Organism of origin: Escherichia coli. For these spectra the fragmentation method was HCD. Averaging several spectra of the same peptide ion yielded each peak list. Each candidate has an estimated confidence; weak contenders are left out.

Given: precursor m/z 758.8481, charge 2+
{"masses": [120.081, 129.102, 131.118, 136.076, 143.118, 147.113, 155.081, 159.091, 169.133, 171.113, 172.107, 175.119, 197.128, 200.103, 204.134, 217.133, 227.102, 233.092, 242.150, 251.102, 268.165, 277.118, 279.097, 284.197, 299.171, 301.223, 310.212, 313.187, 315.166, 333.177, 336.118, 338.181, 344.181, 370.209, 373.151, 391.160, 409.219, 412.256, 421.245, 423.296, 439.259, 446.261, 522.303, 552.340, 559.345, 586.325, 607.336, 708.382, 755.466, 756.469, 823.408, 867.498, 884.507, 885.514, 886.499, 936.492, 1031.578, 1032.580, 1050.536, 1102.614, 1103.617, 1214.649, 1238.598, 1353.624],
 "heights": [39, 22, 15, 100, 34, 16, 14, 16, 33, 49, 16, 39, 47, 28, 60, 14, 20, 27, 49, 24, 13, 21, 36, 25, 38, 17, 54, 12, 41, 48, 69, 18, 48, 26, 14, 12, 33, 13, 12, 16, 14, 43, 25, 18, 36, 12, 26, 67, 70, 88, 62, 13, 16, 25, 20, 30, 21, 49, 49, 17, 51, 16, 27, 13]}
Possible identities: {"YDGMNLDWLAYR": "99%"}
Calculated monoisotopic mass: 1515.6816 Da
Matched intensity: 30%
Protein's organism: Escherichia coli
Order not fixed by the main ion series: none
Peak identities:
immonium Y	136.076
b3	336.118
y5	708.382
y6	823.408
y8	1050.536
y1	175.119
b2	279.097
y3	409.219
y7	936.492
y10	1238.598
y4	522.303
a2	251.102
y2	338.181
immonium W	159.091
y11	1353.624